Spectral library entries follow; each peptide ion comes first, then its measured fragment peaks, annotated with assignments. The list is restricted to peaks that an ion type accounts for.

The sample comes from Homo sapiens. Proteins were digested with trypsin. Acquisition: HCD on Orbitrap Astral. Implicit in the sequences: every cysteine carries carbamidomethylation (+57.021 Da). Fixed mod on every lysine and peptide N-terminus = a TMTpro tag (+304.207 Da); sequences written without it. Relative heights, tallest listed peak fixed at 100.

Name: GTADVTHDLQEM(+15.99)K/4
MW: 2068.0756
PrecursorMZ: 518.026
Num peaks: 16
110.071 45 immonium H
305.214 30 intact tag
445.273 11 b2-H2O
451.322 56 y1
463.283 15 b2
484.757 15 b7-H2O²⁺
506.327 11 a3
534.321 11 b3
534.358 11 y2-CH4SO
542.271 12 b8-H2O²⁺
551.278 100 b8²⁺
607.817 34 b9²⁺
649.347 36 b4
671.846 32 b10²⁺
736.366 13 b11²⁺
849.465 14 b6
P(correct): 99%

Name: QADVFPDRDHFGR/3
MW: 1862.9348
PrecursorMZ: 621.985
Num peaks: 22
112.087 14 immonium R-NH3
120.081 54 immonium F
175.118 37 y1
232.140 9 y2
379.208 18 y3
385.689 9 y6-NH3²⁺
394.201 35 y6²⁺
433.272 22 b1
491.726 18 y8-NH3²⁺
500.240 15 y8²⁺
504.312 14 b2
516.267 100 y4
613.284 10 y5-H2O
619.337 68 b3
631.293 12 y5
674.842 26 b9²⁺
690.412 9 a4
718.403 19 b4
770.366 16 y6-NH3
885.395 9 y7-NH3
982.445 42 y8-NH3
1129.516 21 y9-NH3
P(correct): 99%

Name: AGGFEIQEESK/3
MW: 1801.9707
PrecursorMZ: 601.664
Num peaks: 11
120.081 38 immonium F
305.215 21 intact tag
451.322 30 y1
490.291 43 b3
538.349 41 y2
637.361 21 b4
667.399 30 y3
738.407 29 a5
766.411 100 b5
796.432 44 y4
879.492 31 b6
P(correct): 99%

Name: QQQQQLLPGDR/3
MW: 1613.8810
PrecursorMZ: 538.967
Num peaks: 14
175.119 66 y1
222.613 20 y4²⁺
257.123 18 int. QQ
427.191 29 y4-NH3
433.271 96 b1
444.222 100 y4
532.956 17 precursor-H2O³⁺
557.307 32 y5
561.330 62 b2
670.392 33 y6
689.386 30 b3
798.450 18 y7
817.449 43 b4
926.505 30 y8
P(correct): 99%

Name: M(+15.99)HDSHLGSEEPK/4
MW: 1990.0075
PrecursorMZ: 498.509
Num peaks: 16
110.071 47 immonium H
259.092 11 int. EE
274.689 74 y2²⁺
305.212 27 intact tag
395.858 12 b8³⁺
451.319 100 y1
455.711 24 b5-H2O²⁺
464.714 60 b5²⁺
494.007 11 precursor-H2O⁴⁺
548.373 86 y2
549.767 18 b7²⁺
584.279 13 b8-H2O²⁺
640.334 18 b3-CH4SO
648.800 12 b9-H2O²⁺
657.802 10 b9²⁺
704.334 10 b3
P(correct): 99%